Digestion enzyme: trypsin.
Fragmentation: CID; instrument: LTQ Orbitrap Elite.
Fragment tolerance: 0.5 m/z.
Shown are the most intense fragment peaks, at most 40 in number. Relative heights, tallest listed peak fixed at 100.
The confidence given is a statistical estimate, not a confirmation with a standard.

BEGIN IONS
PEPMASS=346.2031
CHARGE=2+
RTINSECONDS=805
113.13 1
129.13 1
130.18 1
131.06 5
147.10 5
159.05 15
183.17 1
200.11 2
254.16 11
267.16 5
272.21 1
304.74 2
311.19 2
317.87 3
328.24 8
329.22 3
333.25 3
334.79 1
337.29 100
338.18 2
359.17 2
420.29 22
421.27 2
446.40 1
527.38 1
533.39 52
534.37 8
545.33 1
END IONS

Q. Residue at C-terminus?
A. Lysine, K.

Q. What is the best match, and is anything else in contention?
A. GTISSVK, firm, 99%

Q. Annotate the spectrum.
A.
  131.06 a(2)
  147.10 y(1)
  159.05 b(2)
  254.16 b(3)-H2O
  267.16 y(5)++
  317.87 y(6)++
  333.25 y(3)
  337.29 parent-H2O++
  420.29 y(4)
  421.27 y(4) isotope
  533.39 y(5)
  534.37 y(5) isotope
  545.33 b(6)

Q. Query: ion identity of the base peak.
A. At m/z 337.29: parent-H2O++, corresponding to the whole peptide after loss of water.

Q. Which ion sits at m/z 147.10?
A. For m/z 147.10, the assignment is y(1): the last residue (K), charge 1+.